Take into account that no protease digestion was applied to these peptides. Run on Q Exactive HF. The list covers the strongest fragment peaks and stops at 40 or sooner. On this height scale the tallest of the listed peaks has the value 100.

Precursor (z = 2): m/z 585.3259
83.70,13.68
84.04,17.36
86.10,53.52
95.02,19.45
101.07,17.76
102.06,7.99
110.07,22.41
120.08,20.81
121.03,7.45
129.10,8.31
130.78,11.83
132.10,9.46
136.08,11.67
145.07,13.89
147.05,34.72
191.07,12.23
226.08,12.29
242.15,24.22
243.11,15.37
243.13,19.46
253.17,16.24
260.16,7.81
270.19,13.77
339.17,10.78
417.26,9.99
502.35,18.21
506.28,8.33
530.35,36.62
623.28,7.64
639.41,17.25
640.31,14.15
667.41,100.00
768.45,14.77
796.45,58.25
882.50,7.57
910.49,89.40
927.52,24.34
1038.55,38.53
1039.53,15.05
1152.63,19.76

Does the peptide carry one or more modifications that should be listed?
None to report.

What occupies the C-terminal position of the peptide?
L/I (leucine or isoleucine).

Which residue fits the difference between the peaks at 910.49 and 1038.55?
The two peaks differ by 128.06; this matches glutamine (Q), residue mass 128.06.

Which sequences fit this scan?
LRFLHENQL
ID confidence: 99%

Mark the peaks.
b5+ = 667.41, b7+ = 910.49, b6+ = 796.45, imm. L/I = 86.10, b8+ = 1038.55, b4+ = 530.35, y2-H2O+ = 242.15, imm. H = 110.07, imm. F = 120.08, y2-NH3+ = 243.13, a4+ = 502.35, imm. Q = 101.07, imm. E-H2O = 84.04, a5+ = 639.41, b2-NH3+ = 253.17, int NQ = 243.11, y8-NH3+ = 1039.53, a6+ = 768.45, y5+ = 640.31, b2+ = 270.19, b3+ = 417.26, y1+ = 132.10, imm. E = 102.06, y2+ = 260.16, y5-NH3+ = 623.28, a7+ = 882.50

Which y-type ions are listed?
y1, y2 and y5.

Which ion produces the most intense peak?
The ion b5+ gives the peak at m/z 667.41; it corresponds to the first 5 residues (LRFLH), charge 1+.

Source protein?
Dual specificity protein kinase CLK3 (CLK3, P49761), residues 271 to 279.

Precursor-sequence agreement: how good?
Calculated m/z 585.3249 implies an error of +1.7 ppm.